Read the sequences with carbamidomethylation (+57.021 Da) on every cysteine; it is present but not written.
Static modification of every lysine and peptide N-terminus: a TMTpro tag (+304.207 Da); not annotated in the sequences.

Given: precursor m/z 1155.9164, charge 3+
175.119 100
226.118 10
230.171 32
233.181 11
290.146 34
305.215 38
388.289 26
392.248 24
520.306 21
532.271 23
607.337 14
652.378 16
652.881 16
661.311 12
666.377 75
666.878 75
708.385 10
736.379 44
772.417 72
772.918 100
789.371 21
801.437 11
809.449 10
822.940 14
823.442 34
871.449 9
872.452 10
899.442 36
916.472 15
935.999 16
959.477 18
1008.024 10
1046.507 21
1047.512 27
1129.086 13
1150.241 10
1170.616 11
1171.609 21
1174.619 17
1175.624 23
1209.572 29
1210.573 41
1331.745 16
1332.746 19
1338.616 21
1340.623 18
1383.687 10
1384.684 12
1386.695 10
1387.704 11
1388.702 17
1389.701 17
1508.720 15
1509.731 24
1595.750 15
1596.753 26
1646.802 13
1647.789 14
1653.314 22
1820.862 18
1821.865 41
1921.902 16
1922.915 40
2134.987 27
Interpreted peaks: y1 at 175.119; PQ internal at 226.118; y2 at 290.146; tag ion at 305.215; b1 at 392.248; b2 at 520.306; y4 at 532.271; b3 at 607.337; y5 at 661.311; b6^2 at 666.377; b6^2+i at 666.878; a4 at 708.385; b4 at 736.379; b8^2 at 772.417; b8^2+i at 772.918; y6 at 789.371; b9^2 at 822.940; b9^2+i at 823.442; a5 at 871.449; a5+i at 872.452; b5 at 899.442; y8 at 959.477; y9 at 1046.507; y9+i at 1047.512; y10 at 1209.572; y10+i at 1210.573; b6 at 1331.745; b6+i at 1332.746; y11 at 1338.616; y13 at 1508.720; y13+i at 1509.731; y14 at 1595.750; y14+i at 1596.753; y16 at 1820.862; y16+i at 1821.865; y17 at 1921.902; y17+i at 1922.915
Candidates, best first:
  SQSEYKPDTPQSGLEYSGIQELEDR at M+1, probability 60%
  SQSEYKPDTPQ[+0.9840]SGLEYSGIQELEDR, probability 25%
The 1 Da shift has two readings: isotope or deamidation.
Source protein: Serine/threonine-protein kinase N2 (PKN2, Q16513) | Position in protein: 620-644 | Species: Homo sapiens | Precursor neutral mass: 3464.727 Da (M+1 peak)

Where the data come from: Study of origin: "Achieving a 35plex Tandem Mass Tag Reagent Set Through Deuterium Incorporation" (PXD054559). The biological material was derived from Homo sapiens. Recorded for this sample: material: cells. For digestion, trypsin was used. Fragmentation: HCD.